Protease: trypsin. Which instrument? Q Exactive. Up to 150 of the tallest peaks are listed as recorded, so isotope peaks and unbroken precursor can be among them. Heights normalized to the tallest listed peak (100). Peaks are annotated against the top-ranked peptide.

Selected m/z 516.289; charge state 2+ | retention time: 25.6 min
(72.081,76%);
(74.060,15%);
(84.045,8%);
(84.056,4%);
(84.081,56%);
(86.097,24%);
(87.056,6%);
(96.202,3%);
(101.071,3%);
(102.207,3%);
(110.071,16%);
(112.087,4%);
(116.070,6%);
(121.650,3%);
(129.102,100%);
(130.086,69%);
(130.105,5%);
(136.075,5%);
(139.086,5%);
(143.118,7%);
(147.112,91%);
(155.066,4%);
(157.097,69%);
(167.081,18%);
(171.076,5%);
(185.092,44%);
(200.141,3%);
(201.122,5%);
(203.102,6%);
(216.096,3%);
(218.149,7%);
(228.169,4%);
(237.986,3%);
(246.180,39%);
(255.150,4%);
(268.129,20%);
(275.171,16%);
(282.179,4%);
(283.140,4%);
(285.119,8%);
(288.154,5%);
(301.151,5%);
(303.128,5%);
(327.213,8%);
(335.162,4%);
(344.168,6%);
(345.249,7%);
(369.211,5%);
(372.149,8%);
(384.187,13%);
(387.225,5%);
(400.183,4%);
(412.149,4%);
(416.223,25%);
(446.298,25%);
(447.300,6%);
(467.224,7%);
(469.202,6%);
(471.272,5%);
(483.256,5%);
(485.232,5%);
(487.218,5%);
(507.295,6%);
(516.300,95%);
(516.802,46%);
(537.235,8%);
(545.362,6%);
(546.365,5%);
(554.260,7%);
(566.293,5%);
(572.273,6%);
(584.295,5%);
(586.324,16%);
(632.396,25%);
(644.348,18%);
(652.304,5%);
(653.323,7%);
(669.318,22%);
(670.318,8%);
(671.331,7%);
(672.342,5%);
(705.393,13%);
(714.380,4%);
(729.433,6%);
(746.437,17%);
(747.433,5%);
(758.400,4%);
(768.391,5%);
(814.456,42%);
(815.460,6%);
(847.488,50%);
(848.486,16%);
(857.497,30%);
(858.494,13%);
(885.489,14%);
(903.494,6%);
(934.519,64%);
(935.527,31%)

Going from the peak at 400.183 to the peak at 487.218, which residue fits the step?
The residue mass of serine (S) is 87.032, which matches the gap of 87.035.

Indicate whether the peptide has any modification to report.
No, none to report.

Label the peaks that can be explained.
147.112 is y1 | 246.180 is y2 | 345.249 is y3 | 446.298 is y4 | 545.362 is y5 | 632.396 is y6 | 746.437 is y7 | 847.488 is y8 | 934.519 is y9 | 185.092 is b2 | 400.183 is b4 | 487.218 is b5 | 129.102 is y1-H2O | 130.086 is y1-NH3 | 228.169 is y2-H2O | 167.081 is b2-H2O | 268.129 is b3-H2O | 469.202 is b5-H2O | 669.318 is b7-H2O | 768.391 is b8-H2O | 157.097 is a2 | 201.122 is int. VT | 216.096 is int. TN | 283.140 is int. NSV-H2O | 285.119 is int. STN-H2O | 288.154 is int. SVT | 301.151 is int. NSV | 303.128 is int. STN | 387.225 is int. SVTV | 72.081 is Imm-V | 74.060 is Imm-T | 84.081 is Imm-K-NH3 | 87.056 is Imm-N | 130.105 is y1-H2O isotope | 447.300 is y4 isotope | 670.318 is b7-H2O isotope | 747.433 is y7 isotope | 848.486 is y8 isotope | 935.527 is y9 isotope

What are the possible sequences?
PSTNSVTVVK
P(correct): 99%

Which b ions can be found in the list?
b2, b4 and b5.

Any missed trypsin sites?
Missed sites: 0.

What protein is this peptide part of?
Peptidase M60 domain-containing protein (MEDL_24030, A0A8S3RKI2), residues 150 to 159.

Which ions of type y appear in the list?
y1, y2, y3, y4, y5, y6, y7, y8 and y9.